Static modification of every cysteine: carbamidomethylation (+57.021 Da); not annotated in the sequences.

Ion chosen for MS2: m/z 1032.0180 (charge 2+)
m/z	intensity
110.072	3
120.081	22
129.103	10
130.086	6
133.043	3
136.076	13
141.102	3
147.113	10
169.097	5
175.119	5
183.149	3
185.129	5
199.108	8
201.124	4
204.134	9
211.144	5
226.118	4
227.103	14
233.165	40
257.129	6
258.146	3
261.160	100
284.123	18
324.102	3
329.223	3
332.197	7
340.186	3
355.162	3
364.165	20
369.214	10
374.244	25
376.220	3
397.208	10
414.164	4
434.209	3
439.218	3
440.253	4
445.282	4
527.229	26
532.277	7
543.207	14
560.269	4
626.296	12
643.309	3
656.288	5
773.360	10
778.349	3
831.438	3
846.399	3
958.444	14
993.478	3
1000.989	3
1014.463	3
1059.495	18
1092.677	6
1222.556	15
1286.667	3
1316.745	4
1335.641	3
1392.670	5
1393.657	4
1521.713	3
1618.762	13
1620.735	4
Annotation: 120.08 is imm F, 129.10 is y1-H2O, 130.09 is y1-NH3, 133.04 is imm C(cam), 136.08 is imm Y, 141.10 is int AP-CO, 147.11 is y1, 169.10 is int AP, 185.13 is int IA, 199.11 is int PE-CO, 204.13 is y2, 227.10 is int PE, 233.17 is a2, 261.16 is b2, 284.12 is int PEG, 324.10 is int YC, 332.20 is int FIA, 355.16 is int APEG, 364.17 is y3, 374.24 is b3, 397.21 is int PEGL, 445.28 is b4, 527.23 is y4, 560.27 is int PEGLY, 626.30 is y5, 773.36 is y6, 958.44 is y8, 1059.50 is y9, 1222.56 is y10, 1335.64 is y11, 1392.67 is y12, 1521.71 is y13, 1618.76 is y14
Possible identities:
  LFIAPEGLYTGQFVYCGK	confident
Modified residues: only the fixed ones
Calculated monoisotopic mass: 2062.0234 Da
Precursor mass error: -0.9 ppm
Intensity explained: 77%
Backbone bonds with an ion: 15 of 17
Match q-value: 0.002
Species: Spodoptera frugiperda
Observed mass: 2062.021 Da
Order taken from the database: L1-F2, G11-Q12

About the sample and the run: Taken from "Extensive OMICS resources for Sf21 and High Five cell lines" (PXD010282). The study covers Spodoptera frugiperda and Trichoplusia ni. Recorded for this sample: strain: Sf21; material: cells; extract: tryptic peptides, high pH reversed-phase prefractionated; method: MaxQuant Andromeda peak list, HCD FTMS. Protein digestion was performed with trypsin. Note that fragments of known charge are reported as if singly charged.